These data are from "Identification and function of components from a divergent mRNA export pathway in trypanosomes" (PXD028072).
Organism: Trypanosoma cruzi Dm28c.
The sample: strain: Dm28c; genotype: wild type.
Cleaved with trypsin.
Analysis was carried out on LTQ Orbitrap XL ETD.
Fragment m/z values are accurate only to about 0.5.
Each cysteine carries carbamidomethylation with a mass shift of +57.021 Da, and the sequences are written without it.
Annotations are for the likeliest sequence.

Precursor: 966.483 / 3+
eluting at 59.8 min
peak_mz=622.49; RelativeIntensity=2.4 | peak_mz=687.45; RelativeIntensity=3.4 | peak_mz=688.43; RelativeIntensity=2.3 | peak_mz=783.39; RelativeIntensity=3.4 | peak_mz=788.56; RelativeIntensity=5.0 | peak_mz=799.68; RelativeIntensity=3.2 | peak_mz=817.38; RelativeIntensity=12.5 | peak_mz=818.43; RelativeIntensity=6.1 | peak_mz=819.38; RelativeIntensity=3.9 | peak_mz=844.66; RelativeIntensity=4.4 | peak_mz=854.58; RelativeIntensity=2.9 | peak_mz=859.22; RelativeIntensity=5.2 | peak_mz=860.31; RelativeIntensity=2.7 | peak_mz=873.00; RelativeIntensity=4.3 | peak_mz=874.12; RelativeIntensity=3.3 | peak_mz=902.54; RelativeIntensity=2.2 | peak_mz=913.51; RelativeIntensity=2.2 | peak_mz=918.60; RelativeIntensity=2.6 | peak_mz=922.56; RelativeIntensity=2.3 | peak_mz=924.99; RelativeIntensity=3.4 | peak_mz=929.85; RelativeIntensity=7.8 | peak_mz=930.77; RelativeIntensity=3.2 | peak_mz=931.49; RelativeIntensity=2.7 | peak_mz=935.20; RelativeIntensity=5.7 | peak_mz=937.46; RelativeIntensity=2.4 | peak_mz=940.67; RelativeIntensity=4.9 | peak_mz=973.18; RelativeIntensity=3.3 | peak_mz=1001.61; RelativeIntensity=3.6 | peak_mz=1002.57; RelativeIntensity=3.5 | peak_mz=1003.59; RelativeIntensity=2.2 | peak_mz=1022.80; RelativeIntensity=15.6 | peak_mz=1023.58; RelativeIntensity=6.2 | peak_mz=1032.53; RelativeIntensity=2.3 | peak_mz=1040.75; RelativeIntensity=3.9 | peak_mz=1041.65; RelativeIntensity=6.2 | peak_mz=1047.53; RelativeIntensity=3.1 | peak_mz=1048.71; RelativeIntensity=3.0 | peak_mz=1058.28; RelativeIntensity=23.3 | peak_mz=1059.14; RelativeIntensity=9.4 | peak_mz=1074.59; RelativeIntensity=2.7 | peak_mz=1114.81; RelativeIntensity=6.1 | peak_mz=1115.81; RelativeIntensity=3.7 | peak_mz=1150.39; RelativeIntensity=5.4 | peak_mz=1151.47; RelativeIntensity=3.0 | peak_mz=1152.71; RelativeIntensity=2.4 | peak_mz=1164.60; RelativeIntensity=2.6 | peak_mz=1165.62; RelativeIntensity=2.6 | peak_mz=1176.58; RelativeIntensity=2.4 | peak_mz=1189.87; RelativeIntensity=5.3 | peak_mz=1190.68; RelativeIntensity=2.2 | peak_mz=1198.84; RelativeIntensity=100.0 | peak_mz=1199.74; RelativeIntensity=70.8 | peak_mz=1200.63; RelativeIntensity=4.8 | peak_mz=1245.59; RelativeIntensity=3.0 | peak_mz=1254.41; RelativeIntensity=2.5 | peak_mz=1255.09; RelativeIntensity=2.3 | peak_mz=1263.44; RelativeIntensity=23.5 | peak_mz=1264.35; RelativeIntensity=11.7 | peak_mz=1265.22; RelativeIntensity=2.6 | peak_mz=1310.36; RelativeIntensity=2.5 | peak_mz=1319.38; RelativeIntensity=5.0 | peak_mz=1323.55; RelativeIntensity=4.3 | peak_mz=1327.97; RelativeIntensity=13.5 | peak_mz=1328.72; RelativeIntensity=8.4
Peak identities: 817.38 -> y7 | 1047.53 -> y9 +TE | 1176.58 -> y10 +E | 1323.55 -> y11 +F | 1022.80 -> y18 2+ | 1058.28 -> y19 2+ +A | 1198.84 -> y22 2+ +PAL | 1263.44 -> y23 2+ +E | 1327.97 -> y24 2+ +E | 783.39 -> b8 | 854.58 -> b9 +A | 818.43 -> y7 isotope
Peptide call: GSVEEPALAVSLGHVQFETEPLTETEK
Probability correct: 99%
Not ruled out: none found
Modified residues: none
Elemental formula: C127H201N31O46
Calculated monoisotopic mass: 2896.4342 Da
Backbone bonds with an ion: 9 of 26
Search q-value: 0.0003
Source protein: Chorein N-terminal domain-containing protein (TCDM_08064, V5BHK6)
Protein positions: 804-830
Protein's organism: Trypanosoma cruzi
Residues whose order the peaks leave open: G1-V3, P6-L8, V10-Q16, T19-E20, P21-K27